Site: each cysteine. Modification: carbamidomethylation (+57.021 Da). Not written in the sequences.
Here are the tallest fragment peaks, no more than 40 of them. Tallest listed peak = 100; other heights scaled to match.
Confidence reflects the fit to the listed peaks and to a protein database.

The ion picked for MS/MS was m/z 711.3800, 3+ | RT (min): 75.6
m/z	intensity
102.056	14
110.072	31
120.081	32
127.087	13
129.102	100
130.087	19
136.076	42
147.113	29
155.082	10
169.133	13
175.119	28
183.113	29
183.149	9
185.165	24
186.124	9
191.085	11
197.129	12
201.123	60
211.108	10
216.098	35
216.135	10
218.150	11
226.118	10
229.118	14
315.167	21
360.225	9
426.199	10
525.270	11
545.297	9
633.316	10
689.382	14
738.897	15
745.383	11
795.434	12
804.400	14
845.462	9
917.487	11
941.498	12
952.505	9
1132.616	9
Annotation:
| m/z | ion |
|---|---|
| 147.113 | y1+ +K |
| 218.150 | y2+ +A |
| 360.225 | y4+ +AA |
| 689.382 | y7+ +SLE |
| 804.400 | y8+ +D |
| 917.487 | y9+ +L |
| 1132.616 | y11+ +SK |
| 738.897 | y14++ +SKE |
| 795.434 | y15++ +I |
| 952.505 | y18++ +TNV |
| 229.118 | b2+ +EV |
| 129.102 | y1-H2O+ |
| 130.087 | y1-NH3+ |
| 211.108 | b2-H2O+ |
| 426.199 | b4-H2O+ |
| 525.270 | b5-H2O+ |
| 102.056 | a1+ |
| 201.123 | a2+ |
| 315.167 | int(VTN) |
Interpretation: EVTNVISKESKLDSLEAAAK
ID confidence: high, 90%
Also possible: none close
Modifications: none; Formula: C91H158N24O34; Calculated mass: 2131.1372 Da; Precursor error: -8.9 ppm; Bonds covered: 10 of 19; Protein match: Myosin light chain kinase, smooth muscle (MYLK, Q15746); Position in protein: 274-293; Measured neutral mass: 2131.118 Da; Order not shown by the fragments: E1-V2, T3-V5, S7-E9, S10-K11, S14-E16

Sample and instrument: Sample source (organism): Homo sapiens. Sample conditions: material: primary fibroblasts; treatment: untreated control; extract: nuclear protein fraction; method: LC-MS/MS Q Exactive, data-dependent, label-free. Digestion enzyme: trypsin. Frag. method: HCD.